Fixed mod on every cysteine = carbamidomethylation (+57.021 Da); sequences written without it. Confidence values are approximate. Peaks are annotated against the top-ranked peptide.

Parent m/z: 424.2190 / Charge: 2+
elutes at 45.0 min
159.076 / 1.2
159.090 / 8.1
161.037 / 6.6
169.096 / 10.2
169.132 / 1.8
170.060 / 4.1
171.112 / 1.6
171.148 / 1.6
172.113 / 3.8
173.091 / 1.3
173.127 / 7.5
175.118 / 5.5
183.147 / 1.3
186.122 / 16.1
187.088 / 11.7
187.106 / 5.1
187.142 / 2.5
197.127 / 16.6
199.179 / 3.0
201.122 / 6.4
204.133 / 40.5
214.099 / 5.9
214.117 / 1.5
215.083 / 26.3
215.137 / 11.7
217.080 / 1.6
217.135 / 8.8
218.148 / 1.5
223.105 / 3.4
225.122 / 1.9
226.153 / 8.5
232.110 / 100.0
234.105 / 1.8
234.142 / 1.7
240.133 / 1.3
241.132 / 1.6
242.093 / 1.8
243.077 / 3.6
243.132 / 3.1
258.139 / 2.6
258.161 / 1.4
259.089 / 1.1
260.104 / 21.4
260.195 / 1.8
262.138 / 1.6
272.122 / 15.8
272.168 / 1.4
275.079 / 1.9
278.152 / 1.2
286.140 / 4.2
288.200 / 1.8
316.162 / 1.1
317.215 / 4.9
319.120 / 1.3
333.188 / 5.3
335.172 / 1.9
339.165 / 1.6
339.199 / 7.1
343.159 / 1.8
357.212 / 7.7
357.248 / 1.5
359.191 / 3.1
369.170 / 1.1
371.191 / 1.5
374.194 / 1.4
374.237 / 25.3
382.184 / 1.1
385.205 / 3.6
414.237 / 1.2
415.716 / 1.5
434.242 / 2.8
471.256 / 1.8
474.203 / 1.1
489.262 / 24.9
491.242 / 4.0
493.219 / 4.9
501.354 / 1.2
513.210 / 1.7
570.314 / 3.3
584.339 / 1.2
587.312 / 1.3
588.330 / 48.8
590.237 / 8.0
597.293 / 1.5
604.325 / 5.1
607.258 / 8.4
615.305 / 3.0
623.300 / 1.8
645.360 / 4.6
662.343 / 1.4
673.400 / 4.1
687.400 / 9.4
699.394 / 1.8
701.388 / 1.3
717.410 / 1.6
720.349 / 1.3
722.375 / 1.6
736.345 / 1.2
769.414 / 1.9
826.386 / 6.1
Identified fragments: 204.133 [y2], 317.215 [y3], 374.237 [y4], 489.262 [y5], 588.330 [y6], 687.400 [y7], 260.104 [b2], 474.203 [b4], 186.122 [y2-H2O], 187.106 [y2-NH3], 357.212 [y4-NH3], 471.256 [y5-H2O], 242.093 [b2-H2O], 513.210 [b5-H2O], 232.110 [a2], 171.112 [internal GI], 272.122 [internal VDG], 286.140 [internal DGI], 343.159 [internal DGIG], 371.191 [internal VVDG], 385.205 [internal VDGI]
Likeliest peptide: CVVDGIGK
Posterior probability: 0.99
Formula: C35H62N10O12S; Calculated monoisotopic mass: 846.4269 Da; Precursor mass error: -4.1 ppm; Explained intensity: 53%; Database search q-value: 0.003; Neutral mass: 846.423 Da

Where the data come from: Proteolysis was carried out with trypsin. Spectrometer: Q Exactive.